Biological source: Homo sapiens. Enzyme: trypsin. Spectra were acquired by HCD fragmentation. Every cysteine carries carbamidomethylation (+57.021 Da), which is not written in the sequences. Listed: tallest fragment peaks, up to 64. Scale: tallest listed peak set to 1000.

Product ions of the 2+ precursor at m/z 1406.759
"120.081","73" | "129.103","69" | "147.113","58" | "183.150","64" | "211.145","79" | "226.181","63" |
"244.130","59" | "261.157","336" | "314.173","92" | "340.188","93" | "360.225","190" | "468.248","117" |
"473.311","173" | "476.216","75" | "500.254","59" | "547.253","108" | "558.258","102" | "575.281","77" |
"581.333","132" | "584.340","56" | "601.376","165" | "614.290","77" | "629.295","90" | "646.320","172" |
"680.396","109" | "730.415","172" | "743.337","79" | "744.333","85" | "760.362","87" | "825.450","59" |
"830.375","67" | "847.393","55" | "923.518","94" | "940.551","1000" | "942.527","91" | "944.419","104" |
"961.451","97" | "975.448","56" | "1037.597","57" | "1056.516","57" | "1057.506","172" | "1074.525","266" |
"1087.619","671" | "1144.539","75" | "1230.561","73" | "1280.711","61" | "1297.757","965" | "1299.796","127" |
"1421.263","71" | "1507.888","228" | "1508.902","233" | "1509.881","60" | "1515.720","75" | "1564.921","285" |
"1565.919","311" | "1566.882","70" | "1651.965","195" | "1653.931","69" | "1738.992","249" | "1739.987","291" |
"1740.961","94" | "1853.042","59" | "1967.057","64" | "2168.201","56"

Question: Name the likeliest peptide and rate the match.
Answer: VDVFNANSNLSSGPLPIFPLEQLVNK
Conf.: 99%

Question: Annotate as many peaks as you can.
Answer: 120.081: Imm-F, 129.103: y1-H2O, 147.113: y1, 183.150: int(PL-CO), 211.145: int(PL), 244.130: y2-NH3, 261.157: y2, 314.173: b3, 340.188: int(PLE), 360.225: y3, 468.248: int(PLEQ), 473.311: y4, 476.216: int(DVFN), 558.258: b5-NH3, 575.281: b5, 581.333: int(PLEQL), 584.340: y5-NH3, 601.376: y5, 629.295: b6-NH3, 646.320: b6, 680.396: int(PLEQLV), 730.415: y6, 743.337: b7-NH3, 760.362: b7, 830.375: b8-NH3, 847.393: b8, 923.518: y8-NH3, 940.551: y8, 944.419: b9-NH3, 961.451: b9, 1056.516: b10-H2O, 1057.506: b10-NH3, 1074.525: b10, 1087.619: y9, 1144.539: b11-NH3, 1230.561: b12-H2O, 1280.711: y11-NH3, 1297.757: y11, 1507.888: y13, 1508.902: y13 isotope, 1515.720: b15, 1564.921: y14, 1565.919: y14 isotope, 1651.965: y15, 1738.992: y16, 1739.987: y16 isotope

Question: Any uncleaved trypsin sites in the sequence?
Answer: None.

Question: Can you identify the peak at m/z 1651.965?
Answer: That peak, m/z 1651.965, is y15: the last 15 residues (SGPLPIFPLEQLVNK), charge 1+.

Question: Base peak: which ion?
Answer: m/z 940.551 is y8: the last 8 residues (PLEQLVNK), charge 1+.